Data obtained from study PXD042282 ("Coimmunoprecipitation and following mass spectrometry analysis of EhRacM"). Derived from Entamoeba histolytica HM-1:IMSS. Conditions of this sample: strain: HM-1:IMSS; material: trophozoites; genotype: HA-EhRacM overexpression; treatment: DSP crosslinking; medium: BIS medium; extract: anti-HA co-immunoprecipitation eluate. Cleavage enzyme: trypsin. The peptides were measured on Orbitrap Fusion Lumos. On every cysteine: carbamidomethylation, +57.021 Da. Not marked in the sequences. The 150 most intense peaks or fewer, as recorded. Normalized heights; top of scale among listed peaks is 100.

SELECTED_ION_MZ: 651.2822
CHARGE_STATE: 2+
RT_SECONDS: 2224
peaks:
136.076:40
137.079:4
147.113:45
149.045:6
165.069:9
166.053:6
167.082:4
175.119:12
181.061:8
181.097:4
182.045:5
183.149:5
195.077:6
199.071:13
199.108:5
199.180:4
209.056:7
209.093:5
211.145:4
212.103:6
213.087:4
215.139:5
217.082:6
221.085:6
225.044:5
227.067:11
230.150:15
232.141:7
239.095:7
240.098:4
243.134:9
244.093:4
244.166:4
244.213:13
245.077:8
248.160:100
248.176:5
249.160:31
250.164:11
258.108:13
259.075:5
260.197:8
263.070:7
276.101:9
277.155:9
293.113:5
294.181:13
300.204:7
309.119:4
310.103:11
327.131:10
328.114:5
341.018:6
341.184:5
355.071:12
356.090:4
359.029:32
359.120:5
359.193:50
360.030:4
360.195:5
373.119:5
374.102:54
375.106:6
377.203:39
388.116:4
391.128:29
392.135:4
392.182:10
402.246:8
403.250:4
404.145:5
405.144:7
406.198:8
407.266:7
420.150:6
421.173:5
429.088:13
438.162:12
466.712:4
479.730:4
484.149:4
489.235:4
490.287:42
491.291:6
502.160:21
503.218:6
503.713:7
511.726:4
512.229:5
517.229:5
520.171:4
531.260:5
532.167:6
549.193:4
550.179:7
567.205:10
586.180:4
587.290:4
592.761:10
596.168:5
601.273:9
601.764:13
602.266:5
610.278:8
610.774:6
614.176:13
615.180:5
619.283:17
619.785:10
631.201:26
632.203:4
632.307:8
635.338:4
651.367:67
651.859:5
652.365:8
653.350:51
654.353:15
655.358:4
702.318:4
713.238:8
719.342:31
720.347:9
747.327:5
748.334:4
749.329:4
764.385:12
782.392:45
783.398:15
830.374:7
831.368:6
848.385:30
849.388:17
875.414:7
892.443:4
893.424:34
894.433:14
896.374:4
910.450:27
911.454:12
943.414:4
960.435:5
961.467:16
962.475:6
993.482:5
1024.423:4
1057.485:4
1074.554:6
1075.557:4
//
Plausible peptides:
  EDM[+15.9949]QEYLETK (confidence 99%)
Modified residues: oxidation on M3 | Calculated mass: 1300.5493 Da | Mass error: +0.4 ppm | Backbone bonds with an ion: 8 of 9 | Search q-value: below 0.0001
Fragment annotation: y2 248.160, b3-H2O 374.102, y5 653.350, y3-H2O 359.193, y1 147.113, y6 782.392, y4 490.287, imm. Y 136.076, y3 377.203, y7-NH3 893.424, int(YL-CO) 249.160, int(DM[+15.9949]Q) 391.128, y7 910.450, b5-H2O 631.201, b4-H2O 502.160, precursor-CH4SO 2+ 619.283, y2-H2O 230.150, y5 M+1 654.353, y6 M+1 783.398, y7-NH3 M+1 894.433, int(QE) 258.108, y7 M+1 911.454, y6-H2O 764.385, b2-H2O 227.067, int(YL-CO) M+1 250.164, precursor-CH4SO 2+ M+1 619.785, int(LE) 243.134, int(YL) 277.155, int(M[+15.9949]Q) 276.101, b2 245.077, int(EYL) 406.198, int(DM[+15.9949]) 263.070, int(M[+15.9949]QE) 405.144, a2 217.082, y4 M+1 491.291, b3-H2O M+1 375.106, y8-CH4SO 993.482, int(QEY) 421.173, b3-CH4SO 328.114, int(EY) 293.113, y3-H2O M+1 360.195, int(LE-CO) 215.139, y7-H2O 892.443, y8 1057.485, int(DM[+15.9949]Q) M+1 392.135, imm. Y M+1 137.079, y5-H2O 635.338, y5 M+2 655.358, int(QE-H2O) 240.098, b4 520.171, b5-H2O M+1 632.203
Apparently also in the isolation window: EPLLESTNNQR [z=2] - y1 175.119, y4 531.260, y5 632.307, y6 719.342, y7 848.385, y8 961.467, y9 1074.554